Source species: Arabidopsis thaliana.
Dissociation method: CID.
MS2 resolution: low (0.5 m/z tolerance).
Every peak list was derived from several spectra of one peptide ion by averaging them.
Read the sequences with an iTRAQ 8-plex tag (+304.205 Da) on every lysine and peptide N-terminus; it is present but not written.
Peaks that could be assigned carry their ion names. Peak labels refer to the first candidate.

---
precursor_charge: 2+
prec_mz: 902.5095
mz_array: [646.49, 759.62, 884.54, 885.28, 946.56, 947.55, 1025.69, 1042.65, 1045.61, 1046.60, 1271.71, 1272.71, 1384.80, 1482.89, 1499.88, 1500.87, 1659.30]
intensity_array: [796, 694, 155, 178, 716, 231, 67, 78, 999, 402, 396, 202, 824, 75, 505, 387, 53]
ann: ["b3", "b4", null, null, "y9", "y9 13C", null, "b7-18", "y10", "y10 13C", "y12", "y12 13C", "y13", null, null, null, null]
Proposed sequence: DLLIVTTGSQAEPR (fairly confident, 90%)
Molecular formula: C71[13C]7H134N21[15N]O26 | Theoretical neutral mass: 1803.0045 Da | Share of listed intensity explained: 79% | Source protein: Ribonuclease J (RNJ, Q84W56) | Residues: 396-409 | Species: Arabidopsis thaliana | Stretches of unproven order: T6-R14